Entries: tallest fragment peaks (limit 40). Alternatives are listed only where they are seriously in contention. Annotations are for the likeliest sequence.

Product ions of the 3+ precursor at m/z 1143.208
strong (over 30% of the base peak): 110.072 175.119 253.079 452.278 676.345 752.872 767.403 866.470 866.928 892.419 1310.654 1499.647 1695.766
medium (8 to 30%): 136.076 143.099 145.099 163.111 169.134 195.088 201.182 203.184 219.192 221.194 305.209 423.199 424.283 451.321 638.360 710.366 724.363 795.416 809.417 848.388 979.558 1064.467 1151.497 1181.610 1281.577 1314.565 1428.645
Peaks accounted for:
175.12: y1 +R
676.35: y5
892.42: y7 +TD
1064.47: y9 +GD
1151.50: y10 +S
1314.57: y11 +Y
1499.65: y13 +GQ
1695.77: y15 +PV
848.39: y15++
1281.58: y23++
452.28: b1 +[iTRAQ8plex]-F
638.36: b2 +W
767.40: b3 +E
866.47: b4 +V
979.56: b5 +I
1181.61: b7 +SD
1310.65: b8 +E
724.36: b9++ +H
752.87: b10++ +G
809.42: b11++ +I
866.93: b12++ +D
424.28: a1
195.09: internal HG
423.20: internal HGID
110.07: imm. H
136.08: imm. Y
ID: [iTRAQ8plex]-FWEVISDEHGIDPVGQYSGDTDMQLER (99%)
Modifications: an iTRAQ 8-plex tag on the N-terminus
Molecular formula: C143[13C]7H223N38[15N]O51S
Calculated monoisotopic mass: 3426.5981 Da
Explained intensity: 78%
Backbone bonds with an ion: 18 of 26
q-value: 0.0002
Observed mass: 3426.602 Da
Order taken from the database: S6-D7, P13-V14, G15-Q16, G19-D20, T21-D22, M23-E26

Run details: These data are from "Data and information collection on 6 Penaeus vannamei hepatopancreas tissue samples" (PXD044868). The sample was obtained from Penaeus vannamei. Conditions of this sample: material: hepatopancreas; treatment: white spot syndrome virus infection; time: 12 h post infection. Enzymatic digestion was performed using trypsin. The instrument in this experiment was Q Exactive HF.